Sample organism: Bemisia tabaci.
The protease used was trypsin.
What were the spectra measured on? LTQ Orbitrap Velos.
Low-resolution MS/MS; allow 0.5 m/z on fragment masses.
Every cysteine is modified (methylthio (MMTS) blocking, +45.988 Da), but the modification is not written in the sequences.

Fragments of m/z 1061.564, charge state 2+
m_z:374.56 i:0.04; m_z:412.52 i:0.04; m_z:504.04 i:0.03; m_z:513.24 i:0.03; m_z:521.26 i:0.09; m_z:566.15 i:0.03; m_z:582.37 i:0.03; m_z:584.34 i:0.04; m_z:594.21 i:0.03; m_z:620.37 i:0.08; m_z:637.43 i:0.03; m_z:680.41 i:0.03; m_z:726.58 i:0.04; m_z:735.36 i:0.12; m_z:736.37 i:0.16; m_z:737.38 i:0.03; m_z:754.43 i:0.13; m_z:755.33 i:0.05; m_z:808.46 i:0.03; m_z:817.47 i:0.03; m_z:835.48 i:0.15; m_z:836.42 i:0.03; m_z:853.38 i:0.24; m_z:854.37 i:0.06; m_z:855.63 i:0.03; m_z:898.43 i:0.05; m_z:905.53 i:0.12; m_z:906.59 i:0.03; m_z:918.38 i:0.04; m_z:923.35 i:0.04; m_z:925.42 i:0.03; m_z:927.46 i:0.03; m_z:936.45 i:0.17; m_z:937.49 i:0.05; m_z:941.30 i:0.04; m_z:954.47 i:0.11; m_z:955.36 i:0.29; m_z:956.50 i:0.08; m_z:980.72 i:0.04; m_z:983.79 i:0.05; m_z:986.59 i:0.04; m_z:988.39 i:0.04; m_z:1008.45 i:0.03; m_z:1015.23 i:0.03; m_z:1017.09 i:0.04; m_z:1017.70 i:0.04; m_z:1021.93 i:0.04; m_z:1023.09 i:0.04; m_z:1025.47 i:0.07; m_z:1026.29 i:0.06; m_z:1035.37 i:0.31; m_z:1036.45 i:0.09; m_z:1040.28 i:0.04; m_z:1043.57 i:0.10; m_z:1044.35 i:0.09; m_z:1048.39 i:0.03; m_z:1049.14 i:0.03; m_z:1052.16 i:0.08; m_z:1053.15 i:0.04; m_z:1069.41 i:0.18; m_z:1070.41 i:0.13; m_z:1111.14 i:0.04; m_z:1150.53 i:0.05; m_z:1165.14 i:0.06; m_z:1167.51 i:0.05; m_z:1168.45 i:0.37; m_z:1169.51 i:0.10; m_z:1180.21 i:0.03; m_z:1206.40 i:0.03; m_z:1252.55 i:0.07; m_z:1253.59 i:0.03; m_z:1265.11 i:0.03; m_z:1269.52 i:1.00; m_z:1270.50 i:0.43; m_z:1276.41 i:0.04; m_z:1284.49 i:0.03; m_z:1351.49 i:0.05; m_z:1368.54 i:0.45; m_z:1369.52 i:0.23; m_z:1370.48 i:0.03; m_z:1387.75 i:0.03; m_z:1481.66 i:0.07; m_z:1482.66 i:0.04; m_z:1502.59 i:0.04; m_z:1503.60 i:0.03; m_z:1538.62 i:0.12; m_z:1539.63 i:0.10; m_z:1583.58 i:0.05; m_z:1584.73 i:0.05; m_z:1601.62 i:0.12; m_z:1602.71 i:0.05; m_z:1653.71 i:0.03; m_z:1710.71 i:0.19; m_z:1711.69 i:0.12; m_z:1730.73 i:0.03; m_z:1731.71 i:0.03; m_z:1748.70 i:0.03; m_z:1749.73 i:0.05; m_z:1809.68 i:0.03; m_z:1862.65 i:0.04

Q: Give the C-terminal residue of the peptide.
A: K = lysine.

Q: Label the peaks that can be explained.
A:
521.26 → y4
620.37 → y5 +V
735.36 → y6 +D
898.43 → y7 +Y
955.36 → y8 +G
1069.41 → y9 +N
1168.45 → y10 +V
1269.52 → y11 +T
1368.54 → y12 +V
1481.66 → y13 +L
1538.62 → y14 +G
1653.71 → y15 +D
1710.71 → y16 +G
1809.68 → y17 +V
905.53 → y17²⁺
754.43 → b9
853.38 → b10 +V
954.47 → b11 +T
1167.51 → b13 +VN
1387.75 → b15 +GY
1502.59 → b16 +D
1601.62 → b17 +V
1748.70 → b18 +F
1252.55 → y11-NH3
1351.49 → y12-NH3
566.15 → b7-H2O
736.37 → b9-H2O
835.48 → b10-H2O
936.45 → b11-H2O
1035.37 → b12-H2O
1206.40 → b14-H2O
1583.58 → b17-H2O
1730.73 → b18-H2O
737.38 → b9-H2O+i
755.33 → b9+i
836.42 → b10-H2O+i
854.37 → b10+i
956.50 → y8+i
1036.45 → b12-H2O+i
1070.41 → y9+i
1169.51 → y10+i
1253.59 → y11-NH3+i
1270.50 → y11+i
1482.66 → y13+i
1503.60 → b16+i
1539.63 → y14+i
1602.71 → b17+i
1711.69 → y16+i

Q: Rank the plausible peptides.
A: AGLAVGDGLVTVNGYDVFNLK
P(correct): 99%
Not ruled out: none

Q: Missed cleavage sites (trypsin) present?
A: Missed sites: 0.

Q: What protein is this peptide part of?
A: PDZ and LIM domain protein Zasp (BEMITA_LOCUS6329, A0A9P0CF36), residues 45 to 65.